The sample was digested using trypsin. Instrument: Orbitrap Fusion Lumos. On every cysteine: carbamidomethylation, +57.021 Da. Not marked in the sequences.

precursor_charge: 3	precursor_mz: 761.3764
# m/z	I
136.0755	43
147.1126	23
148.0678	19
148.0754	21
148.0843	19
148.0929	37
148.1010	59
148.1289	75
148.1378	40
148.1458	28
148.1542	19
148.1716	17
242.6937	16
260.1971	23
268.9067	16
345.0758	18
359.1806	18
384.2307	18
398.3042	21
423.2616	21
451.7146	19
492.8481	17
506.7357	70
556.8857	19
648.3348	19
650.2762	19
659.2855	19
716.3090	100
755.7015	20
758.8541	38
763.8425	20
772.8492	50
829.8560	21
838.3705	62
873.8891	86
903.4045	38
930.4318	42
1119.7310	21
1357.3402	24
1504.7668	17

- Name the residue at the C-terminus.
  K, that is, lysine.

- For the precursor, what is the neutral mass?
  First m/z − 1.00728, then × 3: 2281.107 Da.

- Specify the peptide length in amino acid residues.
  The peptide is 18 residues long.

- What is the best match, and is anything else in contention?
  ELRTECNHYNNIMALYLK
Conf.: very strong, 99%

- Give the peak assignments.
  136.08 immonium Y, 147.11 y1, 260.20 y2, 423.26 y3, 650.28 b10-H2O²⁺, 659.29 b10²⁺, 716.31 b11²⁺, 755.70 prec-NH3³⁺, 763.84 b12-H2O²⁺, 772.85 b12²⁺, 829.86 b13-NH3²⁺, 838.37 b13²⁺, 873.89 b14²⁺, 903.40 b7, 930.43 b15²⁺

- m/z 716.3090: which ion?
  At m/z 716.3090: b11²⁺, corresponding to the first 11 residues (ELRTECNHYNN), charge 2+.

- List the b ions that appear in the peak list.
  b7, b10, b11, b12, b13, b14 and b15.

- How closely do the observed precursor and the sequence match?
  Computed m/z 761.3734, giving +3.9 ppm error.

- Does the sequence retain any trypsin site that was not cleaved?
  1, on the C-terminal side of R3.